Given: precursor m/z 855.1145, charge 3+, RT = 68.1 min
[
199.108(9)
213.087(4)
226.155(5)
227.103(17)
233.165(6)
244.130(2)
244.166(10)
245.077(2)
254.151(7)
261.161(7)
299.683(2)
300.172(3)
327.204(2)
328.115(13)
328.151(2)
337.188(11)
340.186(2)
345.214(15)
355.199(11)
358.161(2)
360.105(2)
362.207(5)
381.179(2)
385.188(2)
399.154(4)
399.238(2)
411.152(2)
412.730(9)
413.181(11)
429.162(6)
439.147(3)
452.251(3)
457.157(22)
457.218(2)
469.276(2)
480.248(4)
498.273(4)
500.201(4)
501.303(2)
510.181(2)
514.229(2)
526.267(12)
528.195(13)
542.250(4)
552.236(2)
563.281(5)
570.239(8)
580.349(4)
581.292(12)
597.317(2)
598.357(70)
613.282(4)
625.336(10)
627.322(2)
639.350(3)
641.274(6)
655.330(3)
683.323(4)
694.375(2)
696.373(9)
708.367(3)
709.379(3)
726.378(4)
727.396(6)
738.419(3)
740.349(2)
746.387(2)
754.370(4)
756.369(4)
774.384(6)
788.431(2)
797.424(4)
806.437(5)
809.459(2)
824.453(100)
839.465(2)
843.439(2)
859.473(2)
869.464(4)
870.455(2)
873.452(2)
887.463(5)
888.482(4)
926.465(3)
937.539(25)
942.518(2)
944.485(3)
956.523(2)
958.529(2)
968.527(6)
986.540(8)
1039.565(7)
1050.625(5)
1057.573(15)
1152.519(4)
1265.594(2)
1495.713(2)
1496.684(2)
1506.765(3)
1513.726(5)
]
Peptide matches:
- LFTPEWLVAPDDEILPEPGVTPK (prob. 99%)
Theoretical neutral mass: 2562.3258 Da
Explained intensity: 79%
Precursor neutral mass: 2562.322 Da
Order not shown by the fragments: L1-F2, P4-W6, P10-E13, G19-V20, P22-K23
Marked peaks:
m/z 199.108: int. TP
m/z 213.087: int. PD
m/z 226.155: y2-H2O
m/z 227.103: int. PE
m/z 233.165: a2
m/z 244.166: y2
m/z 245.077: int. DE
m/z 254.151: int. PGV
m/z 261.161: b2
m/z 299.683: y6++
m/z 300.172: int. WL
m/z 327.204: y3-H2O
m/z 328.115: int. PDD
m/z 328.151: int. TPE
m/z 340.186: int. LPE
m/z 345.214: y3
m/z 355.199: y7-H2O++
m/z 358.161: int. DEI
m/z 360.105: int. DDE
m/z 362.207: b3
m/z 381.179: int. PEPG
m/z 399.154: int. APDD
m/z 399.238: int. WLV
m/z 412.730: y8++
m/z 413.181: int. PEW
m/z 452.251: int. PGVTP
m/z 457.157: int. PDDE
m/z 469.276: y9++
m/z 480.248: int. PEPGV
m/z 501.303: y5
m/z 514.229: int. TPEW
m/z 526.267: int. PEWL
m/z 570.239: int. PDDEI
m/z 580.349: y6-H2O
m/z 581.292: int. PEPGVT
m/z 598.357: y6
m/z 625.336: int. PEWLV
m/z 683.323: int. PDDEIL
m/z 696.373: int. PEWLVA
m/z 727.396: y7
m/z 746.387: a6
m/z 756.369: b6-H2O
m/z 774.384: b6
m/z 806.437: y8-H2O
m/z 824.453: y8
m/z 859.473: a7
m/z 869.464: b7-H2O
m/z 887.463: b7
m/z 937.539: y9
m/z 968.527: b8-H2O
m/z 986.540: b8
m/z 1039.565: b9-H2O
m/z 1050.625: y10
m/z 1057.573: b9
m/z 1495.713: b13-H2O
m/z 1506.765: y14
m/z 1513.726: b13

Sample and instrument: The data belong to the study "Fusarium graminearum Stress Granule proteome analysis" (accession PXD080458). The sample under study is from Fusarium graminearum. Experimental condition: extract: stress granule-enriched fraction. The proteins underwent trypsin digestion. Instrument of acquisition: Q Exactive.